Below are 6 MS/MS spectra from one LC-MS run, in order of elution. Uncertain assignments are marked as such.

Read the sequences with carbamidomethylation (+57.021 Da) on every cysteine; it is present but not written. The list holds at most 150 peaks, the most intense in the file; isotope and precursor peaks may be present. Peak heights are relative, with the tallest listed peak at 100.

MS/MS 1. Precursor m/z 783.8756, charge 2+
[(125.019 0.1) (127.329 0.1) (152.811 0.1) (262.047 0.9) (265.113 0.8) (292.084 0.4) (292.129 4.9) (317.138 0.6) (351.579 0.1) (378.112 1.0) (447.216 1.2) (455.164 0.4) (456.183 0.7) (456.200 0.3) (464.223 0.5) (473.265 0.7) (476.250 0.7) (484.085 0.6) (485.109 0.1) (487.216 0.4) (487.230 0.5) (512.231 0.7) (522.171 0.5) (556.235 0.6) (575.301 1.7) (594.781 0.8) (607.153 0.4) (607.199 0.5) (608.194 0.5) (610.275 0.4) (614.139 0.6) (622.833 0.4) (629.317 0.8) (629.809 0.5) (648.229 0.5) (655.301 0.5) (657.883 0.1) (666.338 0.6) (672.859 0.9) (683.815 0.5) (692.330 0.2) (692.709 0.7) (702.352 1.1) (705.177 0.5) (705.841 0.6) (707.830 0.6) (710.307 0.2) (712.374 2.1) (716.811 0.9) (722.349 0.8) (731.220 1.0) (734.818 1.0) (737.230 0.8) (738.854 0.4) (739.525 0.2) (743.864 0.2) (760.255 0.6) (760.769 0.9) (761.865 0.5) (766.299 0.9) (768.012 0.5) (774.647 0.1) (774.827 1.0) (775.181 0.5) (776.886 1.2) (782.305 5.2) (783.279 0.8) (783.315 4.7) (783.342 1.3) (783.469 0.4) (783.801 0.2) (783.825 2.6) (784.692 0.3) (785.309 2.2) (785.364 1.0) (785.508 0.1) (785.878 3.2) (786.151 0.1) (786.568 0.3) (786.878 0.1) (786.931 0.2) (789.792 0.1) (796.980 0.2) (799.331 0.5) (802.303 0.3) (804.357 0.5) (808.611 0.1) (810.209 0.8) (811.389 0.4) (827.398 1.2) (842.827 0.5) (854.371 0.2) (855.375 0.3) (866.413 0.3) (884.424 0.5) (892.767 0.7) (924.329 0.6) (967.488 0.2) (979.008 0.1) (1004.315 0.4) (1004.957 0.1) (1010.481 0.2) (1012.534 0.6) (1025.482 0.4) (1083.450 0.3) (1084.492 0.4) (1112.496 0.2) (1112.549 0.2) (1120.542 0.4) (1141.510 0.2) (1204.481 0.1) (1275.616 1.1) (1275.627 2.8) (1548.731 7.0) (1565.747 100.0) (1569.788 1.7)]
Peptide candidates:
1. YQYTALDHKGDQK (90%)
Peak identities: {"292.13": "b2", "447.22": "y4", "556.24": "b4", "629.32": "y11-H2O^2+", "629.81": "y11-NH3^2+", "702.35": "y12^2+", "712.37": "y6", "722.35": "b6-H2O", "827.40": "y7", "855.38": "b7", "1120.54": "b9", "1275.63": "y11"}

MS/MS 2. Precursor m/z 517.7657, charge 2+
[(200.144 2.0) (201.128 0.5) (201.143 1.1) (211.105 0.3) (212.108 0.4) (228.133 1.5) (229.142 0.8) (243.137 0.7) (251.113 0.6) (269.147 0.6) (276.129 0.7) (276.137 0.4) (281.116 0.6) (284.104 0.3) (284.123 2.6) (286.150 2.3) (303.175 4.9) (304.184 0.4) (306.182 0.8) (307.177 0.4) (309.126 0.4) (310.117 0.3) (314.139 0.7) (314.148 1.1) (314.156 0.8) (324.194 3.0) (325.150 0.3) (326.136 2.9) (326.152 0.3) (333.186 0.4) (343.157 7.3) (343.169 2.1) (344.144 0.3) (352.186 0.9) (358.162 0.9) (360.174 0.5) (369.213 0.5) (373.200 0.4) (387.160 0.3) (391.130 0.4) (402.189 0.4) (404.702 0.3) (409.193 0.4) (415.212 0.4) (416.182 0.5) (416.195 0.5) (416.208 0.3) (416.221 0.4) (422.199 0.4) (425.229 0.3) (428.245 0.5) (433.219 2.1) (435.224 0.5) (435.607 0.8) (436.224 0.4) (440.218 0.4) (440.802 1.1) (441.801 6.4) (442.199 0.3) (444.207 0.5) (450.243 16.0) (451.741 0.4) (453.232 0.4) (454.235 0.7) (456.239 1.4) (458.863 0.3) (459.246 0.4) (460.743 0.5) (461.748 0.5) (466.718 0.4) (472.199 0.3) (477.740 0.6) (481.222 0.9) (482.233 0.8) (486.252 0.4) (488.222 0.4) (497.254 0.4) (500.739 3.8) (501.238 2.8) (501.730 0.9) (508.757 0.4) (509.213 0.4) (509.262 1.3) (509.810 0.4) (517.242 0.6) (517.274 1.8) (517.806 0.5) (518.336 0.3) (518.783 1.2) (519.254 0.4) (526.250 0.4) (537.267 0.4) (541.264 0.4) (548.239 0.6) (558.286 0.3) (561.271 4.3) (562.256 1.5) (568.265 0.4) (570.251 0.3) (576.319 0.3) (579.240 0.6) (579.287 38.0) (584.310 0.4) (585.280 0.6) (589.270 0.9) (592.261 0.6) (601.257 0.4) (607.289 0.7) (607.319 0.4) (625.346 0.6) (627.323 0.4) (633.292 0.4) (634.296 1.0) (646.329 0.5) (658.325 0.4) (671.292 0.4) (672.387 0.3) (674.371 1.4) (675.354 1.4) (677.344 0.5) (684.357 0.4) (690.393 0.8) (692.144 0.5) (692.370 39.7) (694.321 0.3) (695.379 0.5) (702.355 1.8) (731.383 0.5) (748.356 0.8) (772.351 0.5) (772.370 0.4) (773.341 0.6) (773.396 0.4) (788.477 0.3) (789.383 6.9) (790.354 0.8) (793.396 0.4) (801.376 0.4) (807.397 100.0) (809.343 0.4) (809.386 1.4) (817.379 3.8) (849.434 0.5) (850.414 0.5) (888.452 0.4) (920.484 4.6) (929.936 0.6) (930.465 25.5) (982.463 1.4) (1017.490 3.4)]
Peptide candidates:
1. NLDIEFQR (99%)
Peak identities: {"211.11": "b2-NH3", "228.13": "b2", "286.15": "y2-NH3", "303.18": "y2", "325.15": "b3-H2O", "326.14": "b3-NH3", "343.16": "b3", "428.25": "a4", "433.22": "y3-NH3", "450.24": "y3", "451.74": "y7-H2O^2+", "456.24": "b4", "460.74": "y7^2+", "508.76": "p-H2O^2+", "509.26": "p-NH3^2+", "561.27": "y4-H2O", "562.26": "y4-NH3", "568.27": "b5-NH3", "579.29": "y4", "585.28": "b5", "674.37": "y5-H2O", "675.35": "y5-NH3", "692.37": "y5", "789.38": "y6-H2O", "790.35": "y6-NH3", "807.40": "y6", "920.48": "y7"}

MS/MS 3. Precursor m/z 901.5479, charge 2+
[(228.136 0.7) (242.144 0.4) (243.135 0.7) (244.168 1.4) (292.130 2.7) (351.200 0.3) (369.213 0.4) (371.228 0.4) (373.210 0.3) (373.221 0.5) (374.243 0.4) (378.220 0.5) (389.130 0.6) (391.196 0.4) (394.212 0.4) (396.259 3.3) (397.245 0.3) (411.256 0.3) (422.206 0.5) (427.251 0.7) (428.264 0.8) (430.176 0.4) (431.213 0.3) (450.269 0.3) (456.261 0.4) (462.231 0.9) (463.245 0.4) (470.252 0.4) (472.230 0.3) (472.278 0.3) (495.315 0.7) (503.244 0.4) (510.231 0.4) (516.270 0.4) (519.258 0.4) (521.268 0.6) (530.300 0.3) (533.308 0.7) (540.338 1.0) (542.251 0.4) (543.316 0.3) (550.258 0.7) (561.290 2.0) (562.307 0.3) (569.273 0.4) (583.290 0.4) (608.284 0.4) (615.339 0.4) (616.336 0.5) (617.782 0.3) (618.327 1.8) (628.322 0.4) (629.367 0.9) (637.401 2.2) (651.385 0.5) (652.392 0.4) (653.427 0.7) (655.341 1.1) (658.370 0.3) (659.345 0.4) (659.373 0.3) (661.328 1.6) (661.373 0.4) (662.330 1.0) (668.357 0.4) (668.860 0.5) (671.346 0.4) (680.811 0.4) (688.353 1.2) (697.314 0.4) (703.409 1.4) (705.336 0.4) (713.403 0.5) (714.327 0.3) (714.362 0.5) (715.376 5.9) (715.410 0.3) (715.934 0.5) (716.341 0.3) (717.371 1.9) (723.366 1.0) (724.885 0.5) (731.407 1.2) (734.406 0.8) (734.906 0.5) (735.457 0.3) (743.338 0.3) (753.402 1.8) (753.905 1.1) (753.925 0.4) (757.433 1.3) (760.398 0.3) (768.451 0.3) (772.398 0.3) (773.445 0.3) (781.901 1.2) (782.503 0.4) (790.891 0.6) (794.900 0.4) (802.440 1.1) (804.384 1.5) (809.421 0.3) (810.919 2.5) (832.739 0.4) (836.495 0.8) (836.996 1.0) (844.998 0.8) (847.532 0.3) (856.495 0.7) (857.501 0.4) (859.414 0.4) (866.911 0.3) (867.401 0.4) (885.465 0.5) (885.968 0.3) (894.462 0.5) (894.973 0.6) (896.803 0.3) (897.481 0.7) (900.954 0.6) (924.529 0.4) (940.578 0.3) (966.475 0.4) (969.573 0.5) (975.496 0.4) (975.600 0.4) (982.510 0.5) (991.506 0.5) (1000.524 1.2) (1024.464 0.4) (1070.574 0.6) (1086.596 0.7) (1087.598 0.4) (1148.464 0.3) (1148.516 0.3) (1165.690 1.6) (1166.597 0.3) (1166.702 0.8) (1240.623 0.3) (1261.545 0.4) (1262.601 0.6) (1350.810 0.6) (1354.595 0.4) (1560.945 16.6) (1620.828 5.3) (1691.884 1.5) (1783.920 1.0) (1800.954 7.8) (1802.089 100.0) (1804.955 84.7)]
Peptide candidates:
1. IQPIGKPQILVLEPTR (30%)
2. LQPIGKPQILVLEPTR (30%)
Peak identities under the best match: {"373.22": "y3", "615.34": "y5", "637.40": "b6", "836.50": "y15-NH3^2+", "837.00": "y15-NH3^2+ iso1", "845.00": "y15^2+", "940.58": "y8", "975.60": "b9", "1165.69": "y10", "1166.70": "y10 iso1", "1350.81": "y12", "1560.95": "y14", "1802.09": "p"}
Another precursor seems to contribute: ELIAIIDDGTVSNNQAK [z=2] - b2 243.14, b5 540.34, b6 653.43, y6 661.33, y7 760.40, b7 768.45, y11 1148.52

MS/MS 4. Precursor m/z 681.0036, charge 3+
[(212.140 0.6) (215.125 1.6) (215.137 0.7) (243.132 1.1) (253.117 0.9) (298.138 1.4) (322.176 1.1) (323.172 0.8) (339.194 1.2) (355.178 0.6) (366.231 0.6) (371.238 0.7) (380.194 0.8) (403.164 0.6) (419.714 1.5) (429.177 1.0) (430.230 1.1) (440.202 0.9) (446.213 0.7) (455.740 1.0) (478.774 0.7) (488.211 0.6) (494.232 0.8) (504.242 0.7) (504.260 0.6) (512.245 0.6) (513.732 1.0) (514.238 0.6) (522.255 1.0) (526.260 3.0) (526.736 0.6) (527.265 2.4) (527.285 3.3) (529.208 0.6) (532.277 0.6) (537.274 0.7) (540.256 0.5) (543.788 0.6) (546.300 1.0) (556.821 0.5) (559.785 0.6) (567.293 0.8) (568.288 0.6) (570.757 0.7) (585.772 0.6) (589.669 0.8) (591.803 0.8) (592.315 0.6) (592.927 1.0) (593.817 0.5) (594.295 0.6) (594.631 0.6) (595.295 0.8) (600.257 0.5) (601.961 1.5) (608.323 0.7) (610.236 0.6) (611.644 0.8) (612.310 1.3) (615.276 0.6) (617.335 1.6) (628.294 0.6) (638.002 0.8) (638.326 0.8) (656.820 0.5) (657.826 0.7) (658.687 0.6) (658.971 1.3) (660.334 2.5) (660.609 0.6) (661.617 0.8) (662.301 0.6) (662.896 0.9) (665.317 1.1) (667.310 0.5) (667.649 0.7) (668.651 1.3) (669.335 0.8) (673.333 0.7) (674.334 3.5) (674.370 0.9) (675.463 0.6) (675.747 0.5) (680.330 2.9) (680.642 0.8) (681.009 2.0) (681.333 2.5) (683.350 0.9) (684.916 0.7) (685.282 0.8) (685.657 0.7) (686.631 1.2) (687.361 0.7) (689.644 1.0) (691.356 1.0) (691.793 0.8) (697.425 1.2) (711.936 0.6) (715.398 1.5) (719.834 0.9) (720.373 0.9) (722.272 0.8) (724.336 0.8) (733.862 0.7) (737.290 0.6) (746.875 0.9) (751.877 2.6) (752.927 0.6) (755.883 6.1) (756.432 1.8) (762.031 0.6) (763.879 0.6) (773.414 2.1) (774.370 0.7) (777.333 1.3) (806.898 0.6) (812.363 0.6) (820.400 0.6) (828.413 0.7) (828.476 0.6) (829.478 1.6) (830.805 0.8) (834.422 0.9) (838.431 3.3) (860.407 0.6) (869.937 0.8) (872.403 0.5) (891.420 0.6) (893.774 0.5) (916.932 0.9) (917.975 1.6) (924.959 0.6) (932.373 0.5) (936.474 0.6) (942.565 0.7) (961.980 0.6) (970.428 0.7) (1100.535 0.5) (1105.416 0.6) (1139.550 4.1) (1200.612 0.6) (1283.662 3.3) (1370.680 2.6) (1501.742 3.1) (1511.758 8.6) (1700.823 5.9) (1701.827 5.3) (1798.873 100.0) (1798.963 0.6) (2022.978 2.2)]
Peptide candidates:
1. EIPAEMSPYLHIGADEIR (90%)
Peak identities: {"215.14": "a2", "243.13": "b2", "298.14": "int. PAE", "322.18": "b3-H2O", "429.18": "int. PAEM", "455.74": "y8^2+", "522.26": "b5-H2O", "532.28": "y4", "540.26": "b5", "593.82": "y10^2+", "660.33": "y6", "681.01": "p^3+", "691.36": "b12^2+", "773.41": "y7", "806.90": "y14-H2O^2+", "891.42": "y16-NH3^2+", "924.96": "b17-H2O^2+", "1283.66": "y11", "1370.68": "y12", "1501.74": "y13", "1798.87": "y16"}

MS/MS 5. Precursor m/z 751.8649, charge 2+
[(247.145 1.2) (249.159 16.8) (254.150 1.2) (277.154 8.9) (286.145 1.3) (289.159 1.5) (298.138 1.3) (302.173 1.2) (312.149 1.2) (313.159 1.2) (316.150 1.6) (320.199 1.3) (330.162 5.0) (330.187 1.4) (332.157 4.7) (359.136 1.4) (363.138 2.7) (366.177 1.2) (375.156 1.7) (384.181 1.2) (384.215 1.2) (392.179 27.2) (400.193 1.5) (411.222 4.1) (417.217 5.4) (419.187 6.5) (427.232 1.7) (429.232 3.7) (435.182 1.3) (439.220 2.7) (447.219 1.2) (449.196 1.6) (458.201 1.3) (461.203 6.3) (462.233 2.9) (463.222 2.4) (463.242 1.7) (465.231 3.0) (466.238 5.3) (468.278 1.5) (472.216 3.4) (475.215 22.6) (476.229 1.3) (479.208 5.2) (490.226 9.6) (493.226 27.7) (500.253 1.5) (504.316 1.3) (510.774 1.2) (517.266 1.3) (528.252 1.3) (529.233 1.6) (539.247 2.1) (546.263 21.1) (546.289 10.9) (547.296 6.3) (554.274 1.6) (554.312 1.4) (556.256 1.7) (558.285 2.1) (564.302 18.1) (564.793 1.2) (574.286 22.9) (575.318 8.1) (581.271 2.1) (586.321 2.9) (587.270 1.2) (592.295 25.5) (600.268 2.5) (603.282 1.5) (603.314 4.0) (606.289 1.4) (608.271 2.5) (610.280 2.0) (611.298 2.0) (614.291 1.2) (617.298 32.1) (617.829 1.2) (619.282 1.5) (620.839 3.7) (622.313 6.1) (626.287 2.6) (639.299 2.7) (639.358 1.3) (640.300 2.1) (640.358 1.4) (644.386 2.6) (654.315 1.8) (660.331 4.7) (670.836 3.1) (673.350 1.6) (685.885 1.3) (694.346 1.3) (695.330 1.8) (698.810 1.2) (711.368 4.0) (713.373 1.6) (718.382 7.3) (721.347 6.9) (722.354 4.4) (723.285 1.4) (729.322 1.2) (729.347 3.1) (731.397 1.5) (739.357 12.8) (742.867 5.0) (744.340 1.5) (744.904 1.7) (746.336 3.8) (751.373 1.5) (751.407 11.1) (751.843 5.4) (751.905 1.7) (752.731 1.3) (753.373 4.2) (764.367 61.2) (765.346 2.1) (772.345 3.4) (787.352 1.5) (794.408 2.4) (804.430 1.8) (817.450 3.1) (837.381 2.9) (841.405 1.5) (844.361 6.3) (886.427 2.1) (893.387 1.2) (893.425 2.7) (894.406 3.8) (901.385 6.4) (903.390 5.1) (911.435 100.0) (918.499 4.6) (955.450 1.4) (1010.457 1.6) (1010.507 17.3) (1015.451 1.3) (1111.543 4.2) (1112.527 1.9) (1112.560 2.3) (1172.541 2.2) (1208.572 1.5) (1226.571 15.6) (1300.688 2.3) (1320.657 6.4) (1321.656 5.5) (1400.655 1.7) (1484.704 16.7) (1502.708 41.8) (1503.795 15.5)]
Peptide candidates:
1. YLDTVFFAEQNR (99%)
Peak identities: {"247.15": "int. VF", "249.16": "a2", "277.15": "b2", "289.16": "y2", "298.14": "int. DTV-H2O", "316.15": "int. DTV", "330.16": "int. LDT", "366.18": "int. FFA", "392.18": "b3", "400.19": "y3-NH3", "417.22": "y3", "429.23": "int. LDTV", "447.22": "y7-H2O^2+", "465.23": "a4", "475.22": "b4-H2O", "493.23": "b4", "528.25": "y4-H2O", "529.23": "y4-NH3", "546.26": "y4", "564.30": "a5", "574.29": "b5-H2O", "592.30": "b5", "600.27": "y5-NH3", "617.30": "y5", "711.37": "a6", "721.35": "b6-H2O", "722.35": "b6-H2O iso1", "739.36": "b6", "742.87": "p-H2O^2+", "764.37": "y6", "886.43": "b7", "893.43": "y7-H2O", "894.41": "y7-NH3", "911.44": "y7", "1010.51": "y8", "1111.54": "y9", "1208.57": "y10-H2O", "1226.57": "y10"}

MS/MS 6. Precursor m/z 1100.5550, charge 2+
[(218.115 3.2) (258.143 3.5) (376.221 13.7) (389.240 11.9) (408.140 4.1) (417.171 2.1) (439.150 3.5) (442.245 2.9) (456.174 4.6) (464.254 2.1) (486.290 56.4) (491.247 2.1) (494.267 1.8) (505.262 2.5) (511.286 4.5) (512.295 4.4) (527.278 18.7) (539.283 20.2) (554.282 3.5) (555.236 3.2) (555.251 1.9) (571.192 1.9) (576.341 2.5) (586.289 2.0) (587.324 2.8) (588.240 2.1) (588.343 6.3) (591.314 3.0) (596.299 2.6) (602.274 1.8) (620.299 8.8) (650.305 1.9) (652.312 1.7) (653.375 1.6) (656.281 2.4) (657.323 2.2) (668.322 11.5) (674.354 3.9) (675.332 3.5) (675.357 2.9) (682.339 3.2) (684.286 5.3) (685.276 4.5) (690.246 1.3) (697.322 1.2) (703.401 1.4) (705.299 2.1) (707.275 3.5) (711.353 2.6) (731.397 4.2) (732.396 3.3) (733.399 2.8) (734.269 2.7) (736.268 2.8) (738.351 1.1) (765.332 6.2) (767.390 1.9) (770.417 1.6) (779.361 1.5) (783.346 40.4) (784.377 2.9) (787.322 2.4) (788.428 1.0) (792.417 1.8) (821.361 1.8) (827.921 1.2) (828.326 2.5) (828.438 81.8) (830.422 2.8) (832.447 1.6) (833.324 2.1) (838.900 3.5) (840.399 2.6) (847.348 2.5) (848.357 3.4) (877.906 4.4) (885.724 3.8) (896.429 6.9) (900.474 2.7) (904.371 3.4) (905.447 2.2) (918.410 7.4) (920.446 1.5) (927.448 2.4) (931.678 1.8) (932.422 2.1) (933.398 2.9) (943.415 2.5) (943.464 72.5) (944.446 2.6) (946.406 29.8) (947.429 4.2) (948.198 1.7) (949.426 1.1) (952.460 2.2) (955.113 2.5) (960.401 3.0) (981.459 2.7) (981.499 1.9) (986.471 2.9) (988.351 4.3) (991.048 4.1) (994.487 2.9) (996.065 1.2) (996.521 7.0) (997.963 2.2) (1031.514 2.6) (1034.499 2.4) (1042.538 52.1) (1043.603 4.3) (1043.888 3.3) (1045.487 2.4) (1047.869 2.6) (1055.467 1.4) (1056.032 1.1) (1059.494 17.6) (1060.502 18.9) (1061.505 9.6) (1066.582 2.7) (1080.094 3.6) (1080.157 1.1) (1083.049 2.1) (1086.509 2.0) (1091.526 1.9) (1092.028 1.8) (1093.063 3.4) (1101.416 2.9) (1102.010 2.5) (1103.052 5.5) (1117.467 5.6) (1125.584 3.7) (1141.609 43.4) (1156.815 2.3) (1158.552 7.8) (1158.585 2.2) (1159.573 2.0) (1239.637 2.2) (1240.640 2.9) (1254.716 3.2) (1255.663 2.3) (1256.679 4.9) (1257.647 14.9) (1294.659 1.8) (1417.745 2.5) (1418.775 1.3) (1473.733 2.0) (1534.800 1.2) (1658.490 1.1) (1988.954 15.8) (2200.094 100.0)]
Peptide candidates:
1. VIYYEDYIVVDPGSTPLEK (99%)
Peak identities: {"258.14": "y2-H2O", "376.22": "b3", "389.24": "y3", "408.14": "int. YED", "456.17": "int. YYE", "486.29": "y4", "491.25": "int. DYIV", "511.29": "a4", "539.28": "b4", "650.31": "b5-H2O", "668.32": "b5", "731.40": "y7", "732.40": "y7 iso1", "733.40": "y7 iso2", "765.33": "b6-H2O", "783.35": "b6", "828.44": "y8", "943.46": "y9", "946.41": "b7", "994.49": "y17^2+", "1042.54": "y10", "1059.49": "b8", "1060.50": "b8 iso1", "1061.51": "b8 iso2", "1091.53": "p-H2O^2+", "1092.03": "p-H2O^2+ iso1", "1141.61": "y11", "1158.59": "b9", "1239.64": "b10-H2O", "1240.64": "b10-H2O iso1", "1254.72": "y12", "1257.65": "b10", "1417.75": "y13", "2200.09": "p"}

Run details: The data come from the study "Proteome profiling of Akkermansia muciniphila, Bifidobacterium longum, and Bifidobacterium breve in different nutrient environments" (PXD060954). Source species: Akkermansia muciniphila ATCC BAA-835. Recorded for this sample: strain: ATCC BAA-835; treatment: monoculture; medium: BHI base medium; material: cell pellet; time: 24 h. The sample was digested using trypsin. The data come from timsTOF Pro.